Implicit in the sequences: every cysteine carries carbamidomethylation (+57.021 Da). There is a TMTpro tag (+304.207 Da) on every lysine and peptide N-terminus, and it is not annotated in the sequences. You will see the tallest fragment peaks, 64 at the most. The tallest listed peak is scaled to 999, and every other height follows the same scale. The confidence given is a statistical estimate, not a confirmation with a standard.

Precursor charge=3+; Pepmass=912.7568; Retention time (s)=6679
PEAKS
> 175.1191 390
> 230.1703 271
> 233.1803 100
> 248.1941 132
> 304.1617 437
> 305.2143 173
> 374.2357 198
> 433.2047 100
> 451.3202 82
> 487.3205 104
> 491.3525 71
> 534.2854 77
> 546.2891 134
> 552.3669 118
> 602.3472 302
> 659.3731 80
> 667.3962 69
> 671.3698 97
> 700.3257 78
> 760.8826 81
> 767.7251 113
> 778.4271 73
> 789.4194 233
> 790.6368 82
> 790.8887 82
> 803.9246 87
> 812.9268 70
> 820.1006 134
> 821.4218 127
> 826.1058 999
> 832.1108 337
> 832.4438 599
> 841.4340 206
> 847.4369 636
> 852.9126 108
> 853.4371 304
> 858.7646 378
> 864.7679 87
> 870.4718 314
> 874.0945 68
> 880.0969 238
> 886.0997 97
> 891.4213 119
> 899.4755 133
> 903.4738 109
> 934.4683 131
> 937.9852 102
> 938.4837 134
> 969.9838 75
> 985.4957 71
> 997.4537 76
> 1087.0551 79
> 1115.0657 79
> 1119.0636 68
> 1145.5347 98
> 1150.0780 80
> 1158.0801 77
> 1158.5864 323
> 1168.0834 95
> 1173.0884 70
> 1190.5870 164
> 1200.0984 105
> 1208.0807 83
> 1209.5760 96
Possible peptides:
  S(ph)LDS(ph)LDKCDM(ox)QILEER - 99%
Mass error: +1.5 ppm
Backbone bonds with an ion: 8 of 15
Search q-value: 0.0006
Protein match: Protein furry homolog (Fry, E9Q8I9)
Species: Mus musculus
Neutral mass: 2735.249 Da
What each peak is:
175.1191	y1
304.1617	y2
305.2143	whole tag
433.2047	y3
487.3205	b2-98
546.2891	y4
602.3472	b3-98
659.3731	y5
700.3257	b3
789.4194	y10-64(2+)
821.4218	y10(2+)
852.9126	b9-98(2+)
870.4718	y7-64
880.0969	precursor-98(3+)
891.4213	precursor-64(3+)
934.4683	y7
969.9838	y13-98(2+)
985.4957	y8-64
997.4537	b6-98
1145.5347	y9-64

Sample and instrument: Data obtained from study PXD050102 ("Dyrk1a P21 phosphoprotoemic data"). The sample derives from Mus musculus. Recorded for this sample: material: whole brain; time: postnatal day 21; extract: phosphopeptide immunoaffinity enrichment. The digestion used trypsin. MS instrument: Orbitrap Fusion | fragmentation: HCD.